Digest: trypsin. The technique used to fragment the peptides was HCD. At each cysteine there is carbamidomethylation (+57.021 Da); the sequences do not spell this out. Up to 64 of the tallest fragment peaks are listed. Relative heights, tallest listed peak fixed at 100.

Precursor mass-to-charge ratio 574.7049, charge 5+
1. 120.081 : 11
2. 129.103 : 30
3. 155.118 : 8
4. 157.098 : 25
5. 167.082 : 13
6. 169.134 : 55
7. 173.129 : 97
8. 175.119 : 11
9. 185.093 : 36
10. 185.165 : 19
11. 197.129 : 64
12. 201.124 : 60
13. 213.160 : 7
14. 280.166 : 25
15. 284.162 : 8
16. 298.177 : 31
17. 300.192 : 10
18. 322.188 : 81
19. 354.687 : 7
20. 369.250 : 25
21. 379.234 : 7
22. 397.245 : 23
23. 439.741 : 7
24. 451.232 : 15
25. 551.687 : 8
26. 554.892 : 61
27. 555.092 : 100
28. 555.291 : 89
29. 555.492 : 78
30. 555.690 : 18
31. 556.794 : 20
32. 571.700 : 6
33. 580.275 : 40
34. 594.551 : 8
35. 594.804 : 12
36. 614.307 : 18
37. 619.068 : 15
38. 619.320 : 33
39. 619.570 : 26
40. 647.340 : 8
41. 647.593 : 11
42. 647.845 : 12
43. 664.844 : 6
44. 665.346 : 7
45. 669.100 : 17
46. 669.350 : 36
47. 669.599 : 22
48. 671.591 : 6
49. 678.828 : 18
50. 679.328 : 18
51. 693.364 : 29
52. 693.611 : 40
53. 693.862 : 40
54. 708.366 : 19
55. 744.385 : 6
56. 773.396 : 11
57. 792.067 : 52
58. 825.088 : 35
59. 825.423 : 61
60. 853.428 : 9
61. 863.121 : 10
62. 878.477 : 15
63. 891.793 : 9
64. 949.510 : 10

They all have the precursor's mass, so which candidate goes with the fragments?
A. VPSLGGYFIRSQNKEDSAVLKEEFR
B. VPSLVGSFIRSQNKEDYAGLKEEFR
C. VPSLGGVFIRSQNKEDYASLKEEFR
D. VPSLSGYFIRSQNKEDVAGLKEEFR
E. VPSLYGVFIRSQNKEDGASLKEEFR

It's B: VPSLVGSFIRSQNKEDYAGLKEEFR. Match counts for b and y ions: 11 for A, 18 for B, 11 for C, 14 for D and 11 for E.

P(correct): 99%
Ions assigned:
120.081  imm. F
169.134  a2
175.119  y1
197.129  b2
280.166  internal PSL-H2O
284.162  b3
298.177  internal PSL
300.192  internal SLV
322.188  y2
354.687  y5++
369.250  a4
379.234  b4-H2O
397.245  b4
439.741  y7++
451.232  y3
554.892  y24^5
555.092  y24^5 13C
555.291  y24^5 13C2
555.492  y24^5 13C3
556.794  y9++
580.275  y4
614.307  y10++
678.828  y11++
679.328  y11++ 13C
708.366  y5
792.067  y20+++
825.088  y21+++
825.423  y21+++ 13C
878.477  y7
891.793  y23+++
949.510  y8